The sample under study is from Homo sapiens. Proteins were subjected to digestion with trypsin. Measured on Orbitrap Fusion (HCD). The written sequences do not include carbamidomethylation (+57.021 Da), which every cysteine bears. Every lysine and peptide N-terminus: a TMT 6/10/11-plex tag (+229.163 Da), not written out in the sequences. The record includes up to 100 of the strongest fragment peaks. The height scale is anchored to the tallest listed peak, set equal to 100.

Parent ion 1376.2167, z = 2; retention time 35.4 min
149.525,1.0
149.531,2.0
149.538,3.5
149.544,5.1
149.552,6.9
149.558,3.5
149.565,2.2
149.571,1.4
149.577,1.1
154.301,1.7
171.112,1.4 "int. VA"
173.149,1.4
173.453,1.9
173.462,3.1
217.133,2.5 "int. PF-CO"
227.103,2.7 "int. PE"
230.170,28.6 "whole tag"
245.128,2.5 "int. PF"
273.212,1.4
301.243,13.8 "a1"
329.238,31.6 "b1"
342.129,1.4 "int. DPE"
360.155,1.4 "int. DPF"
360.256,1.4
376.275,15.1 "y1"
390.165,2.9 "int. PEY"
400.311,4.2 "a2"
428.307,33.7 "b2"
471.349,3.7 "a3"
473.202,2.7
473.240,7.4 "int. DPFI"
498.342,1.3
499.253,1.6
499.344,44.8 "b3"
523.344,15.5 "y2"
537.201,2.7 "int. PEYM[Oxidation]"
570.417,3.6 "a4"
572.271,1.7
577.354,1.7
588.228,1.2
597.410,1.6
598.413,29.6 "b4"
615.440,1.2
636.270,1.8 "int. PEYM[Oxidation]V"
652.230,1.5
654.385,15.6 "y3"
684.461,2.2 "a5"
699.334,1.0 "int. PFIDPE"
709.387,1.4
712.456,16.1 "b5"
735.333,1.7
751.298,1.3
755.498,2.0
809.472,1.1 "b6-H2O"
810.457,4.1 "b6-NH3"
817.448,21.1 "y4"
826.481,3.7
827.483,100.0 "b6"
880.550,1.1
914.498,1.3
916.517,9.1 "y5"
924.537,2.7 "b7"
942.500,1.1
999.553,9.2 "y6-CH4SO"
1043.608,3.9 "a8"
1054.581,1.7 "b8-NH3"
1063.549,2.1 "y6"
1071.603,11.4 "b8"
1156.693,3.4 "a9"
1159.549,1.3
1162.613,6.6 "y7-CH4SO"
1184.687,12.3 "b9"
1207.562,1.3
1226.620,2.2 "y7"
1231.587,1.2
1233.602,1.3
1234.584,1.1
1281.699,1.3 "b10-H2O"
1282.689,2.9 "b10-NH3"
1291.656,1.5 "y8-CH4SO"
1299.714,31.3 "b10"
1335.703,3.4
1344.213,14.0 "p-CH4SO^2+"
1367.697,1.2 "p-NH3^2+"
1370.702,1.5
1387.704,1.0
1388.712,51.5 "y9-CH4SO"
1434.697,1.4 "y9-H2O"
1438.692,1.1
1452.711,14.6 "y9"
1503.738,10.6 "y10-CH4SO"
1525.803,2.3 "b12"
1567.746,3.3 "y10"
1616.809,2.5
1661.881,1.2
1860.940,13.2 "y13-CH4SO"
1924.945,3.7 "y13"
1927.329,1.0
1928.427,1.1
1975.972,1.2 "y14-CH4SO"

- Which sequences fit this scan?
  VVAVNDPFIDPEYM[Oxidation]VYMFK
Probability correct: 99%
Other candidates: -

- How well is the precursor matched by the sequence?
  The calculated m/z equals 1376.2125; accordingly, the error equals +3.0 ppm.

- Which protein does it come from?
  Glyceraldehyde-3-phosphate dehydrogenase, testis-specific (GAPDHS, O14556), residues 101 to 119.

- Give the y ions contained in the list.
  y1, y2, y3, y4, y5, y6, y7, y9, y10 and y13.

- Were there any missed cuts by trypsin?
  No site was missed.